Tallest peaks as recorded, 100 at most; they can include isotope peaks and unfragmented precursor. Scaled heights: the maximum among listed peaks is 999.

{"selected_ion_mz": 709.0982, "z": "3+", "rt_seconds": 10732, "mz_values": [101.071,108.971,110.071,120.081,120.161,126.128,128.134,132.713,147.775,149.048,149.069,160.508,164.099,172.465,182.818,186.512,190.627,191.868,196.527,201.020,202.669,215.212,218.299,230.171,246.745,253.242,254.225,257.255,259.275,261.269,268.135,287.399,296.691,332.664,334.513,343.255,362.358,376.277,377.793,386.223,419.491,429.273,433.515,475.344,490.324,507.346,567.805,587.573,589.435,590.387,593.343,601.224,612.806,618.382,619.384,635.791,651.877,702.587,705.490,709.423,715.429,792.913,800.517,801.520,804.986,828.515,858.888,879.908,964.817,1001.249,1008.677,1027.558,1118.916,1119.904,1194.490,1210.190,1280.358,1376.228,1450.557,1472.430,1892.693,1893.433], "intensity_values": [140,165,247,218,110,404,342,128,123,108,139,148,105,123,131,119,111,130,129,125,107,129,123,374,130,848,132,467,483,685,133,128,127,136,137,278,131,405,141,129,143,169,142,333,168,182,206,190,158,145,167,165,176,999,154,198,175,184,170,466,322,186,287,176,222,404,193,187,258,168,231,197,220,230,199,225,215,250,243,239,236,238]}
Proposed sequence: [+229.1629]-IFQPLPGQGQLELVK[+229.1629] (99%)
Mods: a TMT 6/10/11-plex tag on the N-terminus and a TMT 6/10/11-plex tag on K15
Formula: C94[13C]8H167N21[15N]2O25
Monoisotopic mass: 2124.2713 Da
Bonds covered: 7 of 14
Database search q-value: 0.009
Observed mass: 2124.273 Da
Order taken from the database: P6-L13
Fragment annotation: 101.071 imm Q, 120.081 imm F, 126.128 tag reporter, 128.134 tag reporter, 230.171 whole tag, 343.255 b_1, 376.277 y_1, 475.344 y_2, 490.324 b_2, 590.387 a_3, 618.382 b_3, 619.384 b_3 13C, 715.429 b_4, 828.515 b_5

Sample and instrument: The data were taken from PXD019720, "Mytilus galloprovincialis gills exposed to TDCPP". Material from Mytilus galloprovincialis was analysed. Conditions of this sample: run type: fraction series; material: gills; mixed conditions: control, solvent control (acetone) and TDCPP 10 µg/L at 7 and 28 days; extract: high pH reversed-phase peptide fraction; fraction: fraction 7. Proteolysis was carried out with trypsin. The mass spectrometer was LTQ Orbitrap Elite.